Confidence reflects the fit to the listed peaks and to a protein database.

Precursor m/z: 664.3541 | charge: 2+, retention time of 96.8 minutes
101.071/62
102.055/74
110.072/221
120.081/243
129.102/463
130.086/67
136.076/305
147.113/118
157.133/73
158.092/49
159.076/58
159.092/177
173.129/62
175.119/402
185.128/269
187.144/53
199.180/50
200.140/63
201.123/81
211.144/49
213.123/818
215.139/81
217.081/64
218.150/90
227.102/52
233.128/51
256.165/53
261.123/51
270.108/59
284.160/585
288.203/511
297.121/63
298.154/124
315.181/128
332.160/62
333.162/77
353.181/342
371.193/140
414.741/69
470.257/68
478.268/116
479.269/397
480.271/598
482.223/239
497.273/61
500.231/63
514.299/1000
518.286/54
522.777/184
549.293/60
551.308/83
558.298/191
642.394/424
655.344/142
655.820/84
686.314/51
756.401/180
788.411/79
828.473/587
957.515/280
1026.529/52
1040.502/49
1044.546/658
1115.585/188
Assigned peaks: 514.30 (y4) | 213.12 (b2) | 1044.55 (y8) | 828.47 (y6) | 284.16 (b3) | 288.20 (y2) | 642.39 (y5) | 175.12 (y1) | 353.18 (b4-H2O) | 957.52 (y7) | 185.13 (a2) | 482.22 (b5-H2O) | 558.30 (y9^2) | 1115.59 (y9) | 522.78 (y8^2) | 159.09 (imm. W) | 655.34 (prec-H2O^2) | 371.19 (b4) | 315.18 (internal-WK) | 102.06 (imm. E) | 414.74 (y6^2) | 470.26 (y7-H2O^2) | 217.08 (internal-SE) | 500.23 (b5) | 497.27 (y4-NH3) | 549.29 (y9-H2O^2) | 159.08 (internal-AS) | 256.17 (a3) | 1026.53 (y8-H2O) | 227.10 (internal-PE) | 686.31 (b6) | 1040.50 (b9) | 158.09 (y1-NH3)
Match: (fo)-ALASEWKPEIR
Confidence in the match: 0.90
Mods: formylation on the N-terminus | Theoretical neutral mass: 1326.6932 Da | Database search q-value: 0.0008 | Protein match: Neural cell adhesion molecule 1 (Ncam1, P13595) | Position in protein: 641-651 | Residues the ladder does not order: A1-L2, P8-E9

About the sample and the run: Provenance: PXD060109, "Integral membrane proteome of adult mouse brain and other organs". Sample organism: Mus musculus. The sample: genotype: wild type; material: forebrain; extract: integral membrane fraction (carbonate-extracted); time: adult. Enzyme: trypsin.